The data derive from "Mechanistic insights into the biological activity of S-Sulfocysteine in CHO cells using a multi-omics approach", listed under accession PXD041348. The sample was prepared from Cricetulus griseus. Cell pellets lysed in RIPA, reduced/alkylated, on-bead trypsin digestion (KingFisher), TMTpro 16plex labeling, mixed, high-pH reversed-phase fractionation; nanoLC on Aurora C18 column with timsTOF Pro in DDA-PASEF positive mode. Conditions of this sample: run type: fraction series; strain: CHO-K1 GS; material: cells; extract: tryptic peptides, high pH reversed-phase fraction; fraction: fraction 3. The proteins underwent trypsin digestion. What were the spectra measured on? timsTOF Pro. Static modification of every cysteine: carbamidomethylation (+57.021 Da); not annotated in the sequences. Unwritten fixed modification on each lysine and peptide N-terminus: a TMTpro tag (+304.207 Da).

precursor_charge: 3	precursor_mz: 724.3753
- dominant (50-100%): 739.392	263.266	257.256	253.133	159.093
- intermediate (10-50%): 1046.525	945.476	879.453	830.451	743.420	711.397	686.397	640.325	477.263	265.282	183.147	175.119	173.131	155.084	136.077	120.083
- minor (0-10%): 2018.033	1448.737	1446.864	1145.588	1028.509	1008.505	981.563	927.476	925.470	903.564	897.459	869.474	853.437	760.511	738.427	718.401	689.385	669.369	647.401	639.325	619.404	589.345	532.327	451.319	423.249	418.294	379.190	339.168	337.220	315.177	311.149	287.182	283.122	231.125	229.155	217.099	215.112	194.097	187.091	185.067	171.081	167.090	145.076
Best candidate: GDYVWTVTDSGPGPLFR (prob. 0.99)
Mods: only the fixed ones; Molecular formula: C94[13C]7H148N22[15N]2O29; Theoretical neutral mass: 2170.1020 Da; Explained intensity: 50%; From protein: Matrix metalloproteinase-19 (Mmp19, G3HRK9); Protein positions: 309-325; Protein's organism: Cricetulus griseus; Observed mass: 2170.104 Da; Residues whose order the peaks leave open: G1-D2, P14-F16
Identified fragments:
* 175.12 = y1
* 532.33 = y4
* 589.35 = y5
* 686.40 = y6
* 743.42 = y7
* 830.45 = y8
* 945.48 = y9
* 1046.53 = y10
* 1145.59 = y11
* 477.26 = b2
* 640.33 = b3
* 739.39 = b4
* 925.47 = b5
* 669.37 = y6-NH3
* 927.48 = y9-H2O
* 1028.51 = y10-H2O
* 1008.51 = b6-H2O
* 711.40 = a4
* 120.08 = F immonium
* 136.08 = Y immonium
* 159.09 = W immonium